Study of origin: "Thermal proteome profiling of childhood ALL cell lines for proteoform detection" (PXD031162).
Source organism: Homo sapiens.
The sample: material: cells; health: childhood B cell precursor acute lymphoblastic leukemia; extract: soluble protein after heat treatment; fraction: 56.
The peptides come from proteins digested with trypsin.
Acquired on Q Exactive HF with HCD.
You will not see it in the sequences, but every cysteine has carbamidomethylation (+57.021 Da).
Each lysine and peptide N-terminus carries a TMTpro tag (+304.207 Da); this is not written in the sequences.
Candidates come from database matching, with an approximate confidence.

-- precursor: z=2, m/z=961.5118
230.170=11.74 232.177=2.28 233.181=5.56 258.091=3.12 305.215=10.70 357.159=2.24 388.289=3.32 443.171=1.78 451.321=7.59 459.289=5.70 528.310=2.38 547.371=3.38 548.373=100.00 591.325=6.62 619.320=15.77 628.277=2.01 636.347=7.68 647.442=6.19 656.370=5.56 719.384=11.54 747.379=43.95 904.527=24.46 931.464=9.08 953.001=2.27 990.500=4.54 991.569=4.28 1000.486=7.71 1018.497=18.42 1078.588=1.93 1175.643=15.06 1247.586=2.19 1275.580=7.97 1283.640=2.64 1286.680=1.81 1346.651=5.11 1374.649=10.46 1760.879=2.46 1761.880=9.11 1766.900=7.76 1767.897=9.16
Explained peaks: [(451.321, "y1"), (548.373, "y2"), (647.442, "y3"), (904.527, "y5"), (1078.588, "y7"), (1175.643, "y8"), (459.289, "b2"), (619.320, "b3"), (747.379, "b4"), (931.464, "b6"), (1018.497, "b7"), (1275.580, "b9"), (1374.649, "b10"), (1286.680, "y9-NH3"), (1000.486, "b7-H2O"), (591.325, "a3"), (719.384, "a4"), (990.500, "a7"), (1247.586, "a9"), (1346.651, "a10"), (953.001, "prec-NH3 2+"), (258.091, "internal PC"), (357.159, "internal PCV"), (443.171, "internal GCQP"), (628.277, "internal PSSPCV"), (305.215, "whole tag")]
Leading candidate: PGCQPSSPCVPK (99%)
Calculated mass: 1921.0047 Da | Share of listed intensity explained: 81% | Backbone bonds with an ion: 9 of 11 | Residues whose order the peaks leave open: P1-G2, P8-C9